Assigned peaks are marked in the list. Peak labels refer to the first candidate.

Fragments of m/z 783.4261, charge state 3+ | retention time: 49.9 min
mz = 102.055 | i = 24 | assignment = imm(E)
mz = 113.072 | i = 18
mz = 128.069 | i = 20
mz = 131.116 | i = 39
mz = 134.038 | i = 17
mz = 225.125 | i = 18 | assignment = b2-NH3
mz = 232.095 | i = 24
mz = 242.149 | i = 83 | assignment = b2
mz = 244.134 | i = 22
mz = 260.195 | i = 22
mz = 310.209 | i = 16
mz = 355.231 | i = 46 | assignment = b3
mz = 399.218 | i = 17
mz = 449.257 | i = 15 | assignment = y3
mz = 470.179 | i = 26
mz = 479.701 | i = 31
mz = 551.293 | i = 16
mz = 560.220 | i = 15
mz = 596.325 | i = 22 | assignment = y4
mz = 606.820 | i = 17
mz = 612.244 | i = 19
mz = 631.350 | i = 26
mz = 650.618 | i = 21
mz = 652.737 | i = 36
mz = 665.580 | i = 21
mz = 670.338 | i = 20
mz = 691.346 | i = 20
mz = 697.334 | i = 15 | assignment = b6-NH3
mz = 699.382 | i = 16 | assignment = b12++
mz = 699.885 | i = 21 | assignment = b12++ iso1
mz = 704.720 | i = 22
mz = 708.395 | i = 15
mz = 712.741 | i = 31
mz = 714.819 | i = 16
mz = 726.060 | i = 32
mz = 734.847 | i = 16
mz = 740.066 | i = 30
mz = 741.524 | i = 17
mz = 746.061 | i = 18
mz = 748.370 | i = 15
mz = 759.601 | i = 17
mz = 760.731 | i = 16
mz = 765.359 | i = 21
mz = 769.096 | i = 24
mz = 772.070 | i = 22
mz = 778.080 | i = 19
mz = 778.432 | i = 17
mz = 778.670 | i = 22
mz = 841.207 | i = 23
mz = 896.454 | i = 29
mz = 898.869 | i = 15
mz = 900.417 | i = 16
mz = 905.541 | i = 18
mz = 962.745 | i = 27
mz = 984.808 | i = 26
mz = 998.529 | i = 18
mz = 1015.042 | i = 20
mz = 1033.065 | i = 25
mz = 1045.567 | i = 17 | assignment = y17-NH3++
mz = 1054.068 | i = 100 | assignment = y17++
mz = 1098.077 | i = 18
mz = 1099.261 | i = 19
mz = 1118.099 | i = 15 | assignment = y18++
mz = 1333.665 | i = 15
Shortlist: {"LQLETEIEALKEELLFMKK[+43.0058]": 0.20, "LQLETEIEALKEELLFMK[+43.0058]K": 0.15}
Localization is not certain.

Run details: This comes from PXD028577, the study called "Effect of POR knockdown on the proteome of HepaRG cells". Source species: Homo sapiens. Recorded for this sample: strain: HepaRG; material: differentiated HepaRG cells. Peptides were generated by digestion with trypsin. MS/MS acquired on 6550 iFunnel Q-TOF LC/MS.